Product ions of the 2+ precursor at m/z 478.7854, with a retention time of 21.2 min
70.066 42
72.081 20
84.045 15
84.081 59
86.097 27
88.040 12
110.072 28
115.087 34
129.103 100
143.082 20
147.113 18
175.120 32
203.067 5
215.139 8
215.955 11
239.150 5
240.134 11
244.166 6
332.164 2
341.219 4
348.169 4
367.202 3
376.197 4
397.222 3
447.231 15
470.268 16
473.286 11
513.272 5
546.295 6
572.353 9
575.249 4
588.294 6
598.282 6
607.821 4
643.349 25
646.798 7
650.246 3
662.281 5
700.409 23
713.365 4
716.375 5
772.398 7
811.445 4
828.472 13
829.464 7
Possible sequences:
  KQQVGLQR, probability 0.99
Molecular formula: C40H73N15O12
Theoretical neutral mass: 955.5563 Da
Intensity explained: 35%
Bond coverage: 5 of 7
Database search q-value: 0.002
Protein match: Methyl-CpG-binding domain protein 1 (Mbd1, Q9Z2E2)
Protein's organism: Mus musculus
Marked peaks: 72.08 Imm-V; 84.05 Imm-Q-NH3; 84.08 Imm-K-NH3; 86.10 Imm-L/I; 175.12 y1; 239.15 b2-H2O; 240.13 b2-NH3; 473.29 y4; 572.35 y5; 700.41 y6; 811.45 y7-NH3; 828.47 y7

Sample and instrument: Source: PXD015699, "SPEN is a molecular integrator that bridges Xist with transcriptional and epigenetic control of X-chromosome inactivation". The sample analysed here came from Mus musculus. Conditions of this sample: material: nuclear extract; extract: GFP-trap immunoprecipitate. Proteins were subjected to digestion with trypsin. Instrument used: Q Exactive HF-X. Fragmentation used: HCD.